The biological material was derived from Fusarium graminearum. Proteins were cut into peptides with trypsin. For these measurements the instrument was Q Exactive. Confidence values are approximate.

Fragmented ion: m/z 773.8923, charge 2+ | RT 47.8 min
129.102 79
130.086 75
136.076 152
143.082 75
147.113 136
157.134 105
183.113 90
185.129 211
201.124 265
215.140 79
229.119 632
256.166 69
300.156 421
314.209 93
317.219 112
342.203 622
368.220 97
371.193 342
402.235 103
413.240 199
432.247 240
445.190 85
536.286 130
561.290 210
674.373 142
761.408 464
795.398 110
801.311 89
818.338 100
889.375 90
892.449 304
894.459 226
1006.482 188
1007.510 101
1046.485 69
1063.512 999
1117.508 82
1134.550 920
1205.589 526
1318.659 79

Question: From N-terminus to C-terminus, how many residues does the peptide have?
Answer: Its length is 15 residues.

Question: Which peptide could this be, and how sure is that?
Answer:
* LDLAAGNMSLEDAVK (prob. 99%)

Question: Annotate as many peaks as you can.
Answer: y1 +K at 147.113 | y3 +AV at 317.219 | y4 +D at 432.247 | y5 +E at 561.290 | y6 +L at 674.373 | y7 +S at 761.408 | y8 +M at 892.449 | y9 +N at 1006.482 | y10 +G at 1063.512 | y11 +A at 1134.550 | y12 +A at 1205.589 | y13 +L at 1318.659 | b2 +LD at 229.119 | b3 +L at 342.203 | b4 +A at 413.240 | y1-H2O at 129.102 | y1-NH3 at 130.086 | y10-NH3 at 1046.485 | a2 at 201.124 | a3 at 314.209 | int. AA at 143.082 | int. LA-CO at 157.134 | int. LA at 185.129 | int. LAA at 256.166 | int. DLA at 300.156 | int. DLAA at 371.193

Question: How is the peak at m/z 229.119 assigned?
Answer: The ion b2 accounts for m/z 229.119: the first 2 residues (LD), charge 1+.

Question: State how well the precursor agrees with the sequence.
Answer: Against the calculated m/z of 773.8927, the error is -0.5 ppm.

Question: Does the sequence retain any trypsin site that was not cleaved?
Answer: Zero missed sites.

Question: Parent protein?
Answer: Proteasome subunit alpha type (FUG_LOCUS145485, A0A4U9EMS7, Gibberella zeae), residues 205 to 219.